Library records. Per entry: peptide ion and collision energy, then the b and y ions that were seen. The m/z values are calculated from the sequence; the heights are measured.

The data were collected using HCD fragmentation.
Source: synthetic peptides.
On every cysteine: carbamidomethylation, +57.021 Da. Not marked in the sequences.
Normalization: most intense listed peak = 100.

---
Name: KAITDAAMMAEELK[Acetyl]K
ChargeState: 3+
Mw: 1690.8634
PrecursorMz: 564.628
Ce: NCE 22
mz: [147.113,300.671,313.223,317.218,336.190,344.697,380.216,401.710,430.302,445.736,467.230,502.749,511.256,529.298,546.775,559.345,567.270,600.335,631.791,671.372,688.388,759.425,773.386,802.413,890.465,933.453,1004.490,1021.506,1133.533,1262.576]
intensity: [14,1,1,9,6,3,17,10,12,27,18,20,14,2,1,26,6,13,6,67,61,77,5,100,47,31,9,7,1,2]
annotation: ["y1","b6++","b3","y2","b7++","y5++","y6++","b8++","y3","y7++","b9++","b10++","y8++","b5","y9++","y4","b11++","b6","b12++","b7","y5","y6","b14++","b8","y7","b9","b10","y8","b11","b12"]

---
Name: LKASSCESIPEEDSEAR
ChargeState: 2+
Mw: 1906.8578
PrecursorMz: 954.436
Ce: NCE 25
mz: [242.186,462.231,932.396,976.477,1132.512,1666.686]
intensity: [9,9,100,55,9,9]
annotation: ["b2","y4","y8","b9","y10","y15"]

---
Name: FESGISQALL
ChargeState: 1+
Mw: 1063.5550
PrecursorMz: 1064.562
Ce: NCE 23
mz: [277.118,316.223,364.150,421.172,444.282,531.314,534.256,621.288,644.398,701.419,749.346,788.451,820.384,917.494,933.468]
intensity: [2,3,1,3,10,22,17,8,2,5,28,18,100,1,99]
annotation: ["b2","y3","b3","b4","y4","y5","b5","b6","y6","y7","b7","y8","b8","y9","b9"]

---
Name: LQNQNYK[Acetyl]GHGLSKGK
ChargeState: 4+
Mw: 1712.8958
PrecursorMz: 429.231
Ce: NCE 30
mz: [147.113,204.134,242.150,332.229,356.193,363.716,372.877,392.227,419.261,477.280,484.251,523.271,532.345,558.812,589.367,598.294,615.833,726.426,761.358,783.447,953.553]
intensity: [16,35,65,4,27,16,14,90,16,100,20,3,4,68,48,16,14,9,9,27,4]
annotation: ["y1","y2","b2","y3","b3","y7++","y10+++","y8++","y4","y9++","b4","b14+++","y5","y10++","y6","b5","y11++","y7","b6","y8","y9"]

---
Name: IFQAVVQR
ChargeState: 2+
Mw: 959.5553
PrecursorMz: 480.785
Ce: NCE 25
mz: [175.119,251.161,261.160,303.178,350.709,389.218,402.246,424.243,460.255,501.314,559.324,572.352,700.410,847.478]
intensity: [6,2,37,13,18,19,29,23,10,32,3,84,100,19]
annotation: ["y1","y4++","b2","y2","y6++","b3","y3","y7++","b4","y4","b5","y5","y6","y7"]

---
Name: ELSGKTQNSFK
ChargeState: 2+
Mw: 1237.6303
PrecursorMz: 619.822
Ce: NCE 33
mz: [147.113,243.134,294.181,312.161,330.166,381.213,387.187,426.732,455.243,473.235,495.256,498.759,515.282,555.301,623.315,724.362,744.389,852.457,858.432,909.479,945.464,996.511,1092.532,1109.595]
intensity: [40,29,24,15,4,15,1,11,18,2,19,100,3,31,15,71,2,12,3,36,6,80,4,2]
annotation: ["y1","b2","y2","y5++","b3","y3","b4","y7++","y8++","b9++","y4","y9++","b5","y10++","y5","y6","b7","y7","b8","y8","b9","y9","b10","y10"]

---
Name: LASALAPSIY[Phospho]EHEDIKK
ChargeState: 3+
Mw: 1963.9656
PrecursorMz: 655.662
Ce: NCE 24
mz: [147.113,185.128,272.160,343.198,388.292,456.282,527.319,671.308,719.834,755.353,811.895,847.413,890.930,926.448,1141.493,1438.661]
intensity: [2,28,12,13,2,6,6,5,100,63,37,16,93,18,3,5]
annotation: ["y1","b2","b3","b4","y3","b5","b6","y10++","y11++","y12++","y13++","y14++","y15++","y16++","y8","y11"]

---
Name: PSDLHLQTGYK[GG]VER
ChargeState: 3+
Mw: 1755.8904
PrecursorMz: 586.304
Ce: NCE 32
mz: [175.119,185.092,275.635,300.119,304.162,332.177,396.206,403.230,404.719,413.203,433.230,446.730,475.241,483.754,550.262,604.325,645.368,663.346,672.855,677.841,729.397,786.910,791.405,808.431,830.426,865.453,892.452,949.474,966.500,1094.559,1112.537,1207.643,1344.702]
intensity: [32,15,25,25,16,7,23,37,8,13,6,4,6,6,49,3,38,27,44,4,25,12,11,29,76,68,4,9,100,73,7,45,3]
annotation: ["y1","b2","b5++","b3","y2","b6++","b7++","y3","y5++","b4","y6++","b8++","b9++","y7++","b5","y9++","y4","b6","y10++","b11++","y11++","y12++","b7","y5","y13++","y6","b8","b9","y7","y8","b10","y9","y10"]

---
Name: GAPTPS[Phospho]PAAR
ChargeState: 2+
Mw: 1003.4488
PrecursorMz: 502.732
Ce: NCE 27
mz: [129.066,175.119,226.119,327.166,339.652,390.176,414.246,438.702,581.244,678.297,779.345,876.398]
intensity: [3,4,3,5,49,3,11,100,1,42,7,7]
annotation: ["b2","y1","b3","b4","y6++","y7++","y4","y8++","y5","y6","y7","y8"]